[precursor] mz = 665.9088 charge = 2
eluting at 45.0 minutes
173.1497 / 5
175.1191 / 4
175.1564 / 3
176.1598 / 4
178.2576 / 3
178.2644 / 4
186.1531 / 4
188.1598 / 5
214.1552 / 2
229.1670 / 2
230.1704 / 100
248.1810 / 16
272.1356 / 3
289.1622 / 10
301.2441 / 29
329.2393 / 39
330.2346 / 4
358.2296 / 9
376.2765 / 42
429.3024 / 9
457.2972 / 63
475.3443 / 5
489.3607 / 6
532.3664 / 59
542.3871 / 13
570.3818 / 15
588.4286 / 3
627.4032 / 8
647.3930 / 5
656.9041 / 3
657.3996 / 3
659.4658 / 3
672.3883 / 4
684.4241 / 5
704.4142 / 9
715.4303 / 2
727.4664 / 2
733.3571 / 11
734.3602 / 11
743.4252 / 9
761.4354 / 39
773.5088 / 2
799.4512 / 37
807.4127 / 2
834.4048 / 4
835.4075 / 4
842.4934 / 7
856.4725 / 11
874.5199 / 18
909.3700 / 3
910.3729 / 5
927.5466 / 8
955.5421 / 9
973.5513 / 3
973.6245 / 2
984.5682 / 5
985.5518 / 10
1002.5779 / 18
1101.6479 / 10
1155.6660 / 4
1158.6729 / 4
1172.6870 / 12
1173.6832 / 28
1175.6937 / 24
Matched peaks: [(376.2765, "y1"), (475.3443, "y2"), (532.3664, "y3"), (647.3930, "y4"), (704.4142, "y5"), (761.4354, "y6"), (874.5199, "y7"), (1002.5779, "y8"), (329.2393, "b1"), (457.2972, "b2"), (570.3818, "b3"), (627.4032, "b4"), (684.4241, "b5"), (799.4512, "b6"), (856.4725, "b7"), (955.5421, "b8"), (743.4252, "y6-H2O"), (984.5682, "y8-H2O"), (985.5518, "y8-NH3"), (301.2441, "a1"), (429.3024, "a2"), (542.3871, "a3"), (927.5466, "a8"), (656.9041, "precursor-H2O^2"), (657.3996, "precursor-NH3^2"), (230.1704, "whole tag")]
Likeliest peptide: (tmt)-VQIGGDGVK(tmt)
ID confidence: 99%
Alternative assignments: none
Modified residues: a TMT 6/10/11-plex tag on the N-terminus and a TMT 6/10/11-plex tag on K9 | Elemental formula: C53[13C]8H105N13[15N]2O17 | Precursor error: +0.6 ppm | Intensity explained: 71% | Cleavages seen: 8 of 8 | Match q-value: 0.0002 | Stretches of unproven order: none

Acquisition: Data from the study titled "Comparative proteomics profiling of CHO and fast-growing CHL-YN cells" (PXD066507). Sample species: Cricetulus griseus. Recorded for this sample: tmt channels: CHO-K1-IgG cells, CHL-YN-IgG cells, lung tissue (triplicates); fraction: 12. Enzymatic digestion was performed using trypsin. Fragmentation: HCD; instrument: Orbitrap Fusion Lumos.